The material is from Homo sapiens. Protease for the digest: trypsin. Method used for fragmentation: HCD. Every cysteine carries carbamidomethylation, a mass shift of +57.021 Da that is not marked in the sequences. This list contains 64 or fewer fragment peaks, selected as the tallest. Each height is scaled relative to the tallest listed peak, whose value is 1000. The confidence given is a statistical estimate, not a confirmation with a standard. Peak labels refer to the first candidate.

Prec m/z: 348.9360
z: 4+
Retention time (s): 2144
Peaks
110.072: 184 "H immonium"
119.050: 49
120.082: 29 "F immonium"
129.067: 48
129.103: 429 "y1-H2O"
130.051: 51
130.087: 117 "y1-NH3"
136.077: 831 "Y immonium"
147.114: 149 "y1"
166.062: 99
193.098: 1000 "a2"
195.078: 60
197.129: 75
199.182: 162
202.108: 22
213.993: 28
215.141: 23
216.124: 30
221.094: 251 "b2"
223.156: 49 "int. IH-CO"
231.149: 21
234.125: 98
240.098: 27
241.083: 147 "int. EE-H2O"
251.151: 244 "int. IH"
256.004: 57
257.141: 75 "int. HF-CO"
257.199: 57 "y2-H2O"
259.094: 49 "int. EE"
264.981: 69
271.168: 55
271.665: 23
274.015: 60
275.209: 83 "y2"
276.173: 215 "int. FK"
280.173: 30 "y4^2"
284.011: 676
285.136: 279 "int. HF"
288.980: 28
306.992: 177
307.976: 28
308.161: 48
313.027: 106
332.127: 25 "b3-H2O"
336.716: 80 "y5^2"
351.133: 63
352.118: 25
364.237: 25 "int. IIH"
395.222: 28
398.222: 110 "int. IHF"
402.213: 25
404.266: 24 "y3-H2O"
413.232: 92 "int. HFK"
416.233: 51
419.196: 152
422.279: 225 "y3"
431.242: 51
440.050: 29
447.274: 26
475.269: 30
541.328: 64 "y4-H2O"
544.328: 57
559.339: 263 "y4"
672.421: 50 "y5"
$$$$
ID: GYEEEIIHFKK
Certainty: 99%
Other candidates: none in contention
Mods: none | Monoisotopic mass: 1391.7085 Da | Share of listed intensity explained: 66% | From protein: DNA repair protein RAD50 (RAD50, Q92878) | Residues whose order the peaks leave open: G1-Y2, E3-I6